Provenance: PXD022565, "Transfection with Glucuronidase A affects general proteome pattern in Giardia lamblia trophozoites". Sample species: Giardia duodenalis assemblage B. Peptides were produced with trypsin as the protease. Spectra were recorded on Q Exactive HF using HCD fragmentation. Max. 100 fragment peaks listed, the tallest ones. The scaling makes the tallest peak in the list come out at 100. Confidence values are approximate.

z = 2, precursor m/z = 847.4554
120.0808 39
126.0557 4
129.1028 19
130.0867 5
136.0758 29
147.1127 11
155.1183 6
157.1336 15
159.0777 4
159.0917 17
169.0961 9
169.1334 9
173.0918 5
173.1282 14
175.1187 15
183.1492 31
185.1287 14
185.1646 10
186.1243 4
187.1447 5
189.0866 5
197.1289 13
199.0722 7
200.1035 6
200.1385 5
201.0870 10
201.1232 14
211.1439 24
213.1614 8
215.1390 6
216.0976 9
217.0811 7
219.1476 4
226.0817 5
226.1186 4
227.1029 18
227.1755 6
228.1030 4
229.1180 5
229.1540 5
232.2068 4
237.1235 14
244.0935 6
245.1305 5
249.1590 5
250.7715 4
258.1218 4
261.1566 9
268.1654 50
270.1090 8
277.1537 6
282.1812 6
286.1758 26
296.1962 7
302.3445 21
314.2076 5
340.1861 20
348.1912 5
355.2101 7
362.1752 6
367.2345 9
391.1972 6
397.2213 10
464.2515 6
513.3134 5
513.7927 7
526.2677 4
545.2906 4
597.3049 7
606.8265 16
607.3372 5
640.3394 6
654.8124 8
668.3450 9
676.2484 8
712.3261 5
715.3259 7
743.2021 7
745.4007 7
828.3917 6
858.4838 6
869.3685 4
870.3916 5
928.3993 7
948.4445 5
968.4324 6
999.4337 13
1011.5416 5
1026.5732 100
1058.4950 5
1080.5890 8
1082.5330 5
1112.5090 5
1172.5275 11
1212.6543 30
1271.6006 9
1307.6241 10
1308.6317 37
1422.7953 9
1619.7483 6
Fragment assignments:
y(1) 175.1187
y(6) 745.4007
y(7) 858.4838
y(9) 1026.5732
y(9)^2+ 513.7927
y(10) 1212.6543
y(10)^2+ 606.8265
y(12) 1422.7953
b(2) 201.0870
b(6) 668.3450
b(5)-18 464.2515
a(2) 173.0918
int(API) 282.1812
int(PIW) 397.2213
Imm-W 159.0917
Candidates: {"EAAPIWPALAEAWLR": "99%"}
Modified residues: none
Elemental formula: C81H120N20O20
Calculated mass: 1692.8988 Da
Precursor mass error: -1.5 ppm
Residues whose order the peaks leave open: E1-A2, P4-I5, P7-A8, A10-L14